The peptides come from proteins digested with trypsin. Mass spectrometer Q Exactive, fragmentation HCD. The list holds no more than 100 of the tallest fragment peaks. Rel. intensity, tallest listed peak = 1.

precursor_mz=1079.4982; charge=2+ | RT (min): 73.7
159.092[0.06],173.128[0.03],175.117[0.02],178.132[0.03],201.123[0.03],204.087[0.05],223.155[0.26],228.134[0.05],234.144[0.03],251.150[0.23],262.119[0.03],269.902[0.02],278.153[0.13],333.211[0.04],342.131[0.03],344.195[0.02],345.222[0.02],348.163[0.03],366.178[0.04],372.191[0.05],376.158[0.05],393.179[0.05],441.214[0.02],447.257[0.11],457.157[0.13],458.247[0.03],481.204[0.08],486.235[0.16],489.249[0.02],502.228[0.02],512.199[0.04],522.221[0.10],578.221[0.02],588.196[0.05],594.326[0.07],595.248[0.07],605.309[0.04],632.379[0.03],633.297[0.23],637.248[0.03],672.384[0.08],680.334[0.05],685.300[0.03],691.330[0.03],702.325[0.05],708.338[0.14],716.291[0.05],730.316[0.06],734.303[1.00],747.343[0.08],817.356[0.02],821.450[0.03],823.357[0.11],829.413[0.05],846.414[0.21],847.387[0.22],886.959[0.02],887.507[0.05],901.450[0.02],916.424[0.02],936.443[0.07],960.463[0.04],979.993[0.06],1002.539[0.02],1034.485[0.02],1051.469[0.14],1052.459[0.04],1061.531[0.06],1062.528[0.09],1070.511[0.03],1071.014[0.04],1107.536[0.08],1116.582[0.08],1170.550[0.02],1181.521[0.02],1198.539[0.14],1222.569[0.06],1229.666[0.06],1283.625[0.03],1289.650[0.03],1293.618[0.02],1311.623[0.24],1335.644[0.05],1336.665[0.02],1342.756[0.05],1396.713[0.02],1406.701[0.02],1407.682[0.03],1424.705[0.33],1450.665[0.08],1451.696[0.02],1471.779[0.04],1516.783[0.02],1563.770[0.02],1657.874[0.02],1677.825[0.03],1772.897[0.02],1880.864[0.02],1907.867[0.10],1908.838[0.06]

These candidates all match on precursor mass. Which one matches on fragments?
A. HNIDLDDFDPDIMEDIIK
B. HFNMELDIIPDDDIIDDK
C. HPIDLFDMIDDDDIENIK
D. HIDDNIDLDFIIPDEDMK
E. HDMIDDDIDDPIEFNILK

D; HIDDNIDLDFIIPDEDMK. The b and y ion matches total 4 for A, 0 for B, 1 for C, 26 for D and 0 for E.

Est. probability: 0.90
Peak assignments:
223.155  a2
228.134  internal NI
251.150  b2
278.153  y2
342.131  internal PDE
348.163  b3-H2O
366.178  b3
376.158  y3-NH3
393.179  y3
457.157  internal PDED
481.204  b4
522.221  y4
578.221  b5-NH3
588.196  internal PDEDM
595.248  b5
637.248  y5
680.334  a6
708.338  b6
716.291  y6-H2O
734.303  y6
823.357  b7
847.387  y7
936.443  b8
960.463  y8
1051.469  b9
1070.511  prec-H2O 2+
1071.014  prec-H2O 2+ iso1
1107.536  y9
1170.550  a10
1181.521  b10-NH3
1198.539  b10
1222.569  y10
1283.625  a11
1293.618  b11-H2O
1311.623  b11
1335.644  y11
1396.713  a12
1406.701  b12-H2O
1407.682  b12-NH3
1424.705  b12
1450.665  y12
1563.770  y13
1677.825  y14
1880.864  b16
1907.867  y16